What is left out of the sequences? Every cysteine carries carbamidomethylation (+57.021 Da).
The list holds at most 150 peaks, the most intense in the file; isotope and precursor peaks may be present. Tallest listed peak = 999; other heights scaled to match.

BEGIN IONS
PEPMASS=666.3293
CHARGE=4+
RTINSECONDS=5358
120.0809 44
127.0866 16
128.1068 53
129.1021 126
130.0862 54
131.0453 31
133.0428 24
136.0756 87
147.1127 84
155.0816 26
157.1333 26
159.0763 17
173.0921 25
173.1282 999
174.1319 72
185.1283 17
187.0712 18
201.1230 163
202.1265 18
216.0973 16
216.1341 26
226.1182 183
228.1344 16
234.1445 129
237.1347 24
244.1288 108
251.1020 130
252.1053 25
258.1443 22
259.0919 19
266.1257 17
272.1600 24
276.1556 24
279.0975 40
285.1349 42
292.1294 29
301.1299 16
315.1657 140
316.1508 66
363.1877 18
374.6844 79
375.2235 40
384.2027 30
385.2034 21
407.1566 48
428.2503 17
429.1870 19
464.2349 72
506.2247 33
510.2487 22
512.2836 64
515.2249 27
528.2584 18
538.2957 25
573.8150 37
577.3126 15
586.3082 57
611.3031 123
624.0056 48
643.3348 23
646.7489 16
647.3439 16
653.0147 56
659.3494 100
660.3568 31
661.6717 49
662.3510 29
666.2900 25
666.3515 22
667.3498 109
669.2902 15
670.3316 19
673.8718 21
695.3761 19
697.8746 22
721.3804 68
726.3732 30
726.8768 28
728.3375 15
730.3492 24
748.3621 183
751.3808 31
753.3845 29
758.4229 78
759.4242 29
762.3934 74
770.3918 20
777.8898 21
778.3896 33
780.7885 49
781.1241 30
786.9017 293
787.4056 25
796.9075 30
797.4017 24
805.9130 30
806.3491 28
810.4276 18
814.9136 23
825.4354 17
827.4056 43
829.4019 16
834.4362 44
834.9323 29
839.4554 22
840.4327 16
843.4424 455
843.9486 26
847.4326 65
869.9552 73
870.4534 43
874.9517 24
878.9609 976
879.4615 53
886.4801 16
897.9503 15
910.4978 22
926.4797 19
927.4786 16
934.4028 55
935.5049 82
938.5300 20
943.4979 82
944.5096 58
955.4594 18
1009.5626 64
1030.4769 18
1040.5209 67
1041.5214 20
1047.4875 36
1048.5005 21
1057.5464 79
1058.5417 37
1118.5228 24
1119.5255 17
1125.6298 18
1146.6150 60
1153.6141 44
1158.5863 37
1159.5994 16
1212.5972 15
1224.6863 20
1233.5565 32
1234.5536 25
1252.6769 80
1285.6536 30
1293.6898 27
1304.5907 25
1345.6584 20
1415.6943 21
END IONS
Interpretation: SIDYQVYHQIADATNGQVFHVEK [confident]
PTMs: none
Mass error: +2.2 ppm
Intensity explained: 33%
Bond coverage: 13 of 22
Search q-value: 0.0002
Protein's organism: Trichoplusia ni
Order not shown by the fragments: S1-I2, Y4-I10, A11-A13
Fragment annotation: 120.0809 F immonium, 129.1021 y1-H2O, 130.0862 y1-NH3, 136.0756 Y immonium, 147.1127 y1, 173.1282 a2, 174.1319 a2 isotope, 201.1230 b2, 202.1265 b2 isotope, 258.1443 y2-H2O, 276.1556 y2, 315.1657 y8+++, 316.1508 b3, 375.2235 y3, 384.2027 int VFH, 407.1566 int DYQ, 429.1870 int YHQ, 506.2247 int DYQV, 512.2836 y4, 528.2584 int QVYH, 659.3494 y5, 660.3568 y5 isotope, 758.4229 y6, 759.4242 y6 isotope, 886.4801 y7, 926.4797 y8-NH3, 927.4786 y8-NH3 isotope, 943.4979 y8, 944.5096 y8 isotope, 1040.5209 y9-NH3, 1041.5214 y9-NH3 isotope, 1057.5464 y9, 1058.5417 y9 isotope, 1158.5863 y10, 1159.5994 y10 isotope, 1212.5972 y11-NH3, 1415.6943 y13

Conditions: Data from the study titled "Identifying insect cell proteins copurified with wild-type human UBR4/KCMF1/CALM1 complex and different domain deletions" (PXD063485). Source organism: Trichoplusia ni. Recorded for this sample: strain: High Five cells; material: purified recombinant human UBR4/KCMF1/CALM1 complex with copurified insect proteins; extract: HisTrap affinity and size-exclusion purification. Digestion protease: trypsin. Acquired on Orbitrap Exploris 480 with HCD.